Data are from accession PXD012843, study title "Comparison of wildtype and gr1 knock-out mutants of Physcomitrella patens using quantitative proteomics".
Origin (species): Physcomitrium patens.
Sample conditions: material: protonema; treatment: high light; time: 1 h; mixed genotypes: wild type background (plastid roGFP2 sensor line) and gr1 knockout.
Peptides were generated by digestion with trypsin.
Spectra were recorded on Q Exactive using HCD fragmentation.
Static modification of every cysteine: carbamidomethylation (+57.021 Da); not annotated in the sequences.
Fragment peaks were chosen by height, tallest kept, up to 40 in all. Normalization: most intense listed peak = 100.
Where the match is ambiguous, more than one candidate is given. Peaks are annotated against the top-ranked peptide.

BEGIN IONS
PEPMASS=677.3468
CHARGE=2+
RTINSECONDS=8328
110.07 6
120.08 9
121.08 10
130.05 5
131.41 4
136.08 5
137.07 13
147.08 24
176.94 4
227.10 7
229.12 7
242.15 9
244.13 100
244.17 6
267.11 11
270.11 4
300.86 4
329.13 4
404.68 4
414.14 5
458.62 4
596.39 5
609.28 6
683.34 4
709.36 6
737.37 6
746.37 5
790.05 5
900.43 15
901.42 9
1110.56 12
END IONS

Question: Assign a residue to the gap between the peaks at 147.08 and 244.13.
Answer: Peak-to-peak difference 97.05; matches proline (P), residue mass 97.05.

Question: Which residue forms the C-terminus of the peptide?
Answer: It is glutamine (Q).

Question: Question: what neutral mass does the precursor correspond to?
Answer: Subtract 1.00728 from the m/z and multiply the result by 2: 1352.679 Da.

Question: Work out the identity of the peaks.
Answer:
mz,ion
147.08,y1
244.13,y2
414.14,b3
737.37,b6
900.43,b7
1110.56,b9
130.05,y1-NH3
227.10,y2-NH3
267.11,EH internal
110.07,Imm-H
136.08,Imm-Y

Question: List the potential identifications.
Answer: {"M(+15.99)EHPLLYPLPQ": "99%"}

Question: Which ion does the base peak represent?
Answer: Ion: y2. m/z: 244.13. Corresponds to the last 2 residues (PQ), charge 1+.